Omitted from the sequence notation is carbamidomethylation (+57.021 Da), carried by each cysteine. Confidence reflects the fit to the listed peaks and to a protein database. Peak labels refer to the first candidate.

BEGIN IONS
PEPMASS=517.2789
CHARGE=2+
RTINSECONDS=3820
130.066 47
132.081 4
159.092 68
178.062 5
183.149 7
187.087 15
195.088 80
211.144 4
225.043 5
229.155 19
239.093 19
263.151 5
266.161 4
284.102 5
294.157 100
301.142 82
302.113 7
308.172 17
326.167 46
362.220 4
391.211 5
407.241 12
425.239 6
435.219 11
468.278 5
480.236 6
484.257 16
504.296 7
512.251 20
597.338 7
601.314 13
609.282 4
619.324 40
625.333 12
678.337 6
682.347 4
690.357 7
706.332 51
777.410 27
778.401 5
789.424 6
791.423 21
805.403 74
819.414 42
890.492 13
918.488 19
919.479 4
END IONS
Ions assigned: 229.155: y2, 195.088: b2, 294.157: b3, 391.211: b4, 504.296: b5, 619.324: b6, 805.403: b7, 918.488: b8, 211.144: y2-H2O, 512.251: y4-H2O, 625.333: y5-H2O, 601.314: b6-H2O, 266.161: a3, 777.410: a7, 890.492: a8, 302.113: DW internal, 425.239: VPID internal, 159.092: Imm-W
Candidates, best first: {"GHVPIDWLP": "99%"}
Modified residues: none
Calculated mass: 1032.5393 Da
Precursor error: +3.8 ppm
Backbone bonds with an ion: 7 of 8
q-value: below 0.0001
Residues whose order the peaks leave open: G1-H2

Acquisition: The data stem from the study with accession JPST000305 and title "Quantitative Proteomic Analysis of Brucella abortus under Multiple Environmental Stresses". Source organism: Brucella abortus. Recorded for this sample: strain: 104-M; material: cells. Digestion: trypsin. The instrument used was Q Exactive.